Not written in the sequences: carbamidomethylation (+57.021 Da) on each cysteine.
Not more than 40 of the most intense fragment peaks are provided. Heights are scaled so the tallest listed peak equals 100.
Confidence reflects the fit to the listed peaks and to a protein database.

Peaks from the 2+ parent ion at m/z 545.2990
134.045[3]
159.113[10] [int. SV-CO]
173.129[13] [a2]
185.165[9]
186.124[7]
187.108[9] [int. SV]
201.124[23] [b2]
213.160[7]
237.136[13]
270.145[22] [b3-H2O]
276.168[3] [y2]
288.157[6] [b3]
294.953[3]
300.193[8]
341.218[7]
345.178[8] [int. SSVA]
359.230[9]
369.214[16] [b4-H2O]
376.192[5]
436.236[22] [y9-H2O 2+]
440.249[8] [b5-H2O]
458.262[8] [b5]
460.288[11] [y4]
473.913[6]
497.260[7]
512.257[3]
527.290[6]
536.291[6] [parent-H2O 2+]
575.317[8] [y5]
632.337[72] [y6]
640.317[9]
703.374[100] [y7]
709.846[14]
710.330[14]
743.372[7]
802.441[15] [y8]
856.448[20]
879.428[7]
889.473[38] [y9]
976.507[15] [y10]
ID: LSSVAGDALTR - confident, 99%
Formula: C45H80N14O17
Theoretical neutral mass: 1088.5826 Da
Error: +0.8 ppm
Bonds covered: 8 of 10
Source protein: Stalled ribosome sensor GCN1 (GCN1, Q92616)
Taxon: Homo sapiens
Measured neutral mass: 1088.583 Da

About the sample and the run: The sample derives from Homo sapiens. Fragmentation = HCD.